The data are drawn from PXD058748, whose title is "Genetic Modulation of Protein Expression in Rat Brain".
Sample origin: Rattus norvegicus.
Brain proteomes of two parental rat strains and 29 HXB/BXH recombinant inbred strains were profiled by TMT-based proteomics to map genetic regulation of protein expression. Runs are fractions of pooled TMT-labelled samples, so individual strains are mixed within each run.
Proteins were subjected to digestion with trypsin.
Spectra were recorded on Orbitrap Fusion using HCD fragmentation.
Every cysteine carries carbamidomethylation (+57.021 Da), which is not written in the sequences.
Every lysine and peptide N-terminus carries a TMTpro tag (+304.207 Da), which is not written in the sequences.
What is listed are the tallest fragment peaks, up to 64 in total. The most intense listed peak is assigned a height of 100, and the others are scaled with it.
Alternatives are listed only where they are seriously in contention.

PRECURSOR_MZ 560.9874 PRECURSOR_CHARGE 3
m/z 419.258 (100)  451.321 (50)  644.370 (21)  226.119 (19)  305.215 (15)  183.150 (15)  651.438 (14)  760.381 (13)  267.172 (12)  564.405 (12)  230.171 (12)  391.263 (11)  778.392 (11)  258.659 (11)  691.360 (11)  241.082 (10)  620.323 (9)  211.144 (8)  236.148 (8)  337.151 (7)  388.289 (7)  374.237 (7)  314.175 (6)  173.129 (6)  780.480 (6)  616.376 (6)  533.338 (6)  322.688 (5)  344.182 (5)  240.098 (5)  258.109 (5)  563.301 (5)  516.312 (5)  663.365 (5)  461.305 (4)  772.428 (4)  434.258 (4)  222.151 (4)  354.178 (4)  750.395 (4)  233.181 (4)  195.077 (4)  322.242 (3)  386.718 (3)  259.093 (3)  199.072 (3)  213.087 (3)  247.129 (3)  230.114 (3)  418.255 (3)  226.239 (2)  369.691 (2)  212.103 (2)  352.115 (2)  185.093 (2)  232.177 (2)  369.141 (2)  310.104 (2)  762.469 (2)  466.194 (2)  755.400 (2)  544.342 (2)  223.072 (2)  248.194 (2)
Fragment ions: 226.119 = int PQ, 230.114 = int QE-CO, 240.098 = int QE-H2O, 241.082 = int EE-H2O, 258.109 = int QE, 259.093 = int EE, 305.215 = tag ion, 354.178 = int PQQ, 391.263 = a1, 419.258 = b1, 451.321 = y1, 516.312 = b2, 564.405 = y2, 616.376 = a3, 644.370 = b3, 651.438 = y3, 755.400 = b4-NH3, 762.469 = y4-H2O, 772.428 = b4, 780.480 = y4
Proposed sequence: NPQQEESLK, 99%
PTMs: only the fixed ones; Calculated monoisotopic mass: 1679.9339 Da; Precursor mass error: +3.8 ppm; Matched intensity: 56%; Backbone bonds with an ion: 8 of 8; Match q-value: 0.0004; Residues the ladder does not order: none